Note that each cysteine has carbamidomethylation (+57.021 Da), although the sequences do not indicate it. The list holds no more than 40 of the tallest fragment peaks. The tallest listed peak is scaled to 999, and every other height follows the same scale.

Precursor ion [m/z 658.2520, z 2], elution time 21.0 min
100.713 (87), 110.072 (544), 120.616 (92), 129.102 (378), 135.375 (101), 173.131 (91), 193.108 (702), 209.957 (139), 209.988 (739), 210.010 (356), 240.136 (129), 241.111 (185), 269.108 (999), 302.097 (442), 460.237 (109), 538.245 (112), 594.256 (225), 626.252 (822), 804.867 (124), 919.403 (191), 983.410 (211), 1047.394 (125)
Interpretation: HMYHDM[Oxidation]YM[Oxidation]R (confidence 60%)
Precursor neutral mass: 1314.489 Da
Fragment annotation: {"b2+": 269.108, "prec-CH4SO++": 626.252, "imm(H)": 110.072, "y7-CH4SO+": 983.410, "a2+": 241.111, "y7+": 1047.394}

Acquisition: Material from Arabidopsis thaliana was analysed. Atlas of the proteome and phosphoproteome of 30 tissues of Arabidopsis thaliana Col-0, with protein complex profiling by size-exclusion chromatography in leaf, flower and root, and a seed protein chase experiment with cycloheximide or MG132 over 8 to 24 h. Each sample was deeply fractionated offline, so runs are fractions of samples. Experimental condition: strain: Columbia-0; genotype: wild type. Proteins were subjected to digestion with trypsin. Fragmentation: HCD; instrument: Q Exactive HF.